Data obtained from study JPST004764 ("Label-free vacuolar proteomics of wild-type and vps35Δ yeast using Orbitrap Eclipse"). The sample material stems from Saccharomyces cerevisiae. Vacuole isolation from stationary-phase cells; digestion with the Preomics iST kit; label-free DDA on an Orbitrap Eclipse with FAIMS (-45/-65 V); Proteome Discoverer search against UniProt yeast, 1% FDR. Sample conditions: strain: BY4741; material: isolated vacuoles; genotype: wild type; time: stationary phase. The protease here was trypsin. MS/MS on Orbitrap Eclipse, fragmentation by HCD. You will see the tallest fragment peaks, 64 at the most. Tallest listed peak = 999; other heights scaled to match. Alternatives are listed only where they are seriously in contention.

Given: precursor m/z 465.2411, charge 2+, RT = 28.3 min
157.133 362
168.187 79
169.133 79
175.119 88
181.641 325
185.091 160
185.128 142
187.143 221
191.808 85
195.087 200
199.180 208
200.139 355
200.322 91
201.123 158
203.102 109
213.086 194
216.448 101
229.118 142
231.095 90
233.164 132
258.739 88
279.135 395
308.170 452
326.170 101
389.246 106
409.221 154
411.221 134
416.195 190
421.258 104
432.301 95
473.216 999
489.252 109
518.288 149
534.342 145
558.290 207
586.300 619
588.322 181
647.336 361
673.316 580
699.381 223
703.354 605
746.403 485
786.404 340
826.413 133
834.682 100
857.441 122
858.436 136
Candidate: ETLIGHIM[Oxidation]
Posterior probability: 0.99
Not ruled out: none found
Mods: oxidation on M8 | Elemental formula: C40H68N10O13S | Theoretical neutral mass: 928.4688 Da | Mass error: -1.2 ppm | Cleavages seen: 5 of 7 | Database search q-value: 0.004 | Organism: Saccharomyces cerevisiae | Measured neutral mass: 928.468 Da
Marked peaks:
* 203.102 = a2
* 213.086 = b2-H2O
* 231.095 = b2
* 279.135 = y2
* 308.170 = internal-IGH
* 326.170 = b3-H2O
* 409.221 = y4-CH4SO
* 416.195 = y3
* 473.216 = y4
* 586.300 = y5
* 699.381 = y6